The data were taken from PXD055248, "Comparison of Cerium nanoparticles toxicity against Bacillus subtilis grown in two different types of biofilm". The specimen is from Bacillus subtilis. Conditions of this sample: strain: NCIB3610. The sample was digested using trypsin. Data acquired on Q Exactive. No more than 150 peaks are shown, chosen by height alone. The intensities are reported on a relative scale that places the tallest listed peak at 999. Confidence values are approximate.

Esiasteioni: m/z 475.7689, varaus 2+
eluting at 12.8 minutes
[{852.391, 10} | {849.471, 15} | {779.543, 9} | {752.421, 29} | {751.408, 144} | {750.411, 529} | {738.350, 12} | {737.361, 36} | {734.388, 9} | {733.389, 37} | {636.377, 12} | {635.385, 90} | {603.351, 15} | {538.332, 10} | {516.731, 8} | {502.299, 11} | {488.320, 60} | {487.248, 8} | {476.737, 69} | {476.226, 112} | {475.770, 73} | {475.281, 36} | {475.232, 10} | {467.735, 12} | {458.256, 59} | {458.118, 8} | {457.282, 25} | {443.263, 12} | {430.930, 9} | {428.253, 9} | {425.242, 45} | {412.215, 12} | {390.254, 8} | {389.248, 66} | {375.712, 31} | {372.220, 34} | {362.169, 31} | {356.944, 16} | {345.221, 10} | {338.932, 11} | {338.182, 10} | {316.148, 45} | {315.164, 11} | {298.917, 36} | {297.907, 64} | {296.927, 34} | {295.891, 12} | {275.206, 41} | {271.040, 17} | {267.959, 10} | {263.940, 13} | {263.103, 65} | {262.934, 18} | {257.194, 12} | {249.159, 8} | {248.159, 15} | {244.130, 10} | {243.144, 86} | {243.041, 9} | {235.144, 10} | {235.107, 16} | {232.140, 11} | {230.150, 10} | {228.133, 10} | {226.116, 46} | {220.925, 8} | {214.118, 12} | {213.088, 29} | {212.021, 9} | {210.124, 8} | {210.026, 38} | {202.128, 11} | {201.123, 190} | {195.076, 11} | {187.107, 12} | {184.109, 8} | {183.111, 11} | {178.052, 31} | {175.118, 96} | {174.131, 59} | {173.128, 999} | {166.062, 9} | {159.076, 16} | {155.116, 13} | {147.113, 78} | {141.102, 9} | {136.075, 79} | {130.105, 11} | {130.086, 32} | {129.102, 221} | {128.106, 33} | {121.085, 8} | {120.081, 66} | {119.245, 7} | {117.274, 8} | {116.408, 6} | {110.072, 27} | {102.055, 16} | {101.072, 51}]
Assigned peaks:
m/z 147.11: y1
m/z 275.21: y2
m/z 389.25: y3
m/z 488.32: y4
m/z 635.39: y5
m/z 750.41: y6
m/z 375.71: y6++
m/z 849.47: y7
m/z 425.24: y7++
m/z 201.12: b2
m/z 316.15: b3
m/z 129.10: y1-H2O
m/z 130.09: y1-NH3
m/z 257.19: y2-H2O
m/z 372.22: y3-NH3
m/z 733.39: y6-NH3
m/z 183.11: b2-H2O
m/z 173.13: a2
m/z 475.77: parent++
m/z 214.12: internal VN
m/z 235.11: internal DF-CO
m/z 243.14: internal NK
m/z 263.10: internal DF
m/z 362.17: internal VDF
m/z 120.08: F immonium
m/z 121.09: F immonium 13C
m/z 130.11: y1-H2O 13C
m/z 174.13: a2 13C
m/z 202.13: b2 13C
m/z 390.25: y3 13C
m/z 734.39: y6-NH3 13C
m/z 751.41: y6 13C
Putative peptide: TVDFVNKK (confidence 0.99)
Calculated mass: 949.5233 Da; Mass error: -0.0 ppm; Bonds covered: 7 of 7; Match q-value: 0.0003; Taxon: Bacillus subtilis; Residues whose order the peaks leave open: none